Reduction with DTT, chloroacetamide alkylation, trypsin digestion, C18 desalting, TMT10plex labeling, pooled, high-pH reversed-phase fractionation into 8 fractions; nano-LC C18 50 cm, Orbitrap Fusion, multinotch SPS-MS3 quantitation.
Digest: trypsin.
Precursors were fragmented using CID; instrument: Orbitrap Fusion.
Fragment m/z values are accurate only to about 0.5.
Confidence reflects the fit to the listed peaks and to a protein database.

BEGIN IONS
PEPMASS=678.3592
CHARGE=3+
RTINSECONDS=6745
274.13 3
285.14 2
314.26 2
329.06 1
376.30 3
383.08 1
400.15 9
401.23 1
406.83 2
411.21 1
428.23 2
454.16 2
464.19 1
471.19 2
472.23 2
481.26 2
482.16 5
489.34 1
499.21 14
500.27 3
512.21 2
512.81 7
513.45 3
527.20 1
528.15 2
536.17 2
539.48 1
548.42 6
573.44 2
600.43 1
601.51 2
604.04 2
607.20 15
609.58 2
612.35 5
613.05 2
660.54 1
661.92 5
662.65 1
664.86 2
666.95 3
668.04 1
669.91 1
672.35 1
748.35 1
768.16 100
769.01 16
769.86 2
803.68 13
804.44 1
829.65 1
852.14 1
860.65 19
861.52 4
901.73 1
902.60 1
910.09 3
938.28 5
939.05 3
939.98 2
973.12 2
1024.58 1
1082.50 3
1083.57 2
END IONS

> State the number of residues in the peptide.
Its length is 16 residues.

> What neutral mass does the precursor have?
Subtract 1.00728 from the m/z and multiply the result by 3: 2032.056 Da.

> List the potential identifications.
1. VDVNAPDVQAPDWHLK[+229.1629] | very strong

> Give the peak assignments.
[(768.16, "y11 2+"), (860.65, "y13 2+"), (607.20, "y14 3+"), (499.21, "b5"), (803.68, "y12 2+"), (400.15, "a4"), (512.81, "y6 2+"), (548.42, "y7 2+"), (938.28, "b9"), (661.92, "y9 2+"), (482.16, "b5-NH3"), (612.35, "y8 2+"), (500.27, "b5 isotope"), (910.09, "y14 2+"), (376.30, "y1"), (406.83, "y4 2+"), (428.23, "b4")]

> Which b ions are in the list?
b4, b5 and b9.

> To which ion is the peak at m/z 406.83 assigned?
m/z 406.83 is identified as y4 2+, representing the last 4 residues (WHLK), charge 2+.

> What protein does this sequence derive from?
Neuroblast differentiation-associated protein AHNAK (AHNAK, Q09666), residues 2494 to 2509.

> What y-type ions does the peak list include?
y1, y4, y6, y7, y8, y9, y11, y12, y13 and y14.